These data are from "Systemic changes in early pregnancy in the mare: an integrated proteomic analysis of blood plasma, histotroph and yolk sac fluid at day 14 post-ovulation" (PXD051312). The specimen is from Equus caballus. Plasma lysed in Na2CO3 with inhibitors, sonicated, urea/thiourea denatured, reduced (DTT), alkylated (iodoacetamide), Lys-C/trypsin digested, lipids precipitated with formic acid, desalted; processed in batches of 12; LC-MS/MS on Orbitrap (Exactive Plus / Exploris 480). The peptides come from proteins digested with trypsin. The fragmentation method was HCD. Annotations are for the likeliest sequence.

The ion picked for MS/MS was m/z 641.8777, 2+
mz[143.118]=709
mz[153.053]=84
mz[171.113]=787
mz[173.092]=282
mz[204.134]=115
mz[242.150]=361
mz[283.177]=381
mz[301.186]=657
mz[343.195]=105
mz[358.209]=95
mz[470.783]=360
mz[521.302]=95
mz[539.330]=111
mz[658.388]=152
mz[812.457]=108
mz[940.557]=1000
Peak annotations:
  204.134 y2 +GK
  301.186 y3 +P
  658.388 y7
  940.557 y10 +PGK
  470.783 y10^2+
  521.302 y11^2+ +T
  171.113 b2 +AV
  242.150 b3 +A
  343.195 b4 +T
  283.177 y3-18
  143.118 a2
  173.092 int(AT)
  358.209 int(KGAT)
  539.330 int(PGKKGA)
First choice: AVATPGKKGATPGK (90%)
Modifications: none
Precursor mass error: +0.3 ppm
Share of listed intensity explained: 96%
Organism: Equus caballus
Observed mass: 1281.741 Da
Residues whose order the peaks leave open: A1-V2, P5-K7, K8-T11, G13-K14